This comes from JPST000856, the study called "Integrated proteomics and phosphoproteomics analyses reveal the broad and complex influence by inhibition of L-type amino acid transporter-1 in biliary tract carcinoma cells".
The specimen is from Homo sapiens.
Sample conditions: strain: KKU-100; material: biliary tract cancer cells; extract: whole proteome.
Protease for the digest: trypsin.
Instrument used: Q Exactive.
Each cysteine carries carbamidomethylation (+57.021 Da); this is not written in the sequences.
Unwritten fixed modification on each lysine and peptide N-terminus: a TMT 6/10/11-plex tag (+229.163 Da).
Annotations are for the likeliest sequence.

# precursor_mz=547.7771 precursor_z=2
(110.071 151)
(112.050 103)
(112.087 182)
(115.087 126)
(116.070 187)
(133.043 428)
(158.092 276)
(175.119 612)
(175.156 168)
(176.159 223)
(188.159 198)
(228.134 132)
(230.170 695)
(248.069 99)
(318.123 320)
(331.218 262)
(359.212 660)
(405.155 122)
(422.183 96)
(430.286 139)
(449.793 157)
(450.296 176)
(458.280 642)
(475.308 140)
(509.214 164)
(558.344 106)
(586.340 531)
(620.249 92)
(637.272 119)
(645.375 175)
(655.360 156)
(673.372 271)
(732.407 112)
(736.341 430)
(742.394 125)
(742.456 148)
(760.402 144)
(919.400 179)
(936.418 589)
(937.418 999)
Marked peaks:
y1	175.119
y3	422.183
y4	509.214
y5	637.272
y6	736.341
b1	359.212
b2	458.280
b3	586.340
b4	673.372
b5	760.402
y1-17	158.092
y2-17	318.123
y3-17	405.155
y5-17	620.249
b4-18	655.360
b5-18	742.394
a1	331.218
a2	430.286
a3	558.344
a4	645.375
a5	732.407
internal VQ	228.134
internal SC	248.069
R-17 immonium	112.087
C(cam) immonium	133.043
whole tag	230.170
Suggested sequence: EVQSSCR
Chance of being right: 99%
Lower-ranked matches: n/a
Elemental formula: C40[13C]4H76N13[15N]O16S; Calculated mass: 1093.5389 Da; Matched intensity: 67%; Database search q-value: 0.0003; Species: Homo sapiens; Residues the ladder does not order: none